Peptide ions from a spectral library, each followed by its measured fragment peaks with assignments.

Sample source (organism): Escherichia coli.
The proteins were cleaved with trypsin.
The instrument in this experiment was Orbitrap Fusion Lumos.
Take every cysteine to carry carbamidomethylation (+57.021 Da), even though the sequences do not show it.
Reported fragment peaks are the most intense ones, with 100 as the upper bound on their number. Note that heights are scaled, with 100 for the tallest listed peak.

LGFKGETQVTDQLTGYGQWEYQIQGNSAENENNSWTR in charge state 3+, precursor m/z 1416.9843
123.103 (8), 127.381 (10), 128.079 (10), 129.102 (14), 169.716 (12), 173.126 (9), 175.119 (19) <y1>, 193.537 (11), 224.112 (10), 259.372 (11)
261.124 (11), 276.166 (38) <y2>, 279.402 (12), 292.129 (23) <internal-YQ>, 316.130 (20) <internal-WE>, 357.947 (13), 449.403 (12), 549.277 (38) <y4>, 632.340 (20) <b6>, 635.428 (12)
663.322 (28) <y5>, 663.564 (15), 703.286 (13), 777.364 (49) <y6>, 795.343 (21), 861.444 (19) <b8>, 888.397 (18) <y7-18>, 906.404 (25) <y7>, 960.516 (54) <b9>, 1020.449 (22) <y8>
1021.447 (26) <y8 isotope>, 1041.515 (15), 1061.563 (22) <b10>, 1089.038 (14), 1103.406 (14), 1120.537 (18), 1130.801 (15), 1149.493 (24) <y9>, 1150.493 (30) <y9 isotope>, 1176.585 (31) <b11>
1202.071 (28), 1220.528 (33) <y10>, 1265.600 (13) <b22^2+>, 1304.649 (41) <b12>, 1307.554 (42) <y11>, 1311.760 (16), 1322.005 (15), 1386.667 (23), 1411.017 (15), 1412.321 (23)
1461.594 (21) <y13-17>, 1478.622 (100) <y13>, 1496.057 (16), 1518.782 (27) <b14>, 1519.779 (29) <b14 isotope>, 1561.119 (15), 1589.656 (24) <y14-17>, 1606.679 (50) <y14>, 1607.680 (61) <y14 isotope>, 1651.727 (15)
1719.761 (28) <y15>, 1720.766 (38) <y15 isotope>, 1739.861 (16), 1787.860 (13)
Estimated probability: 99%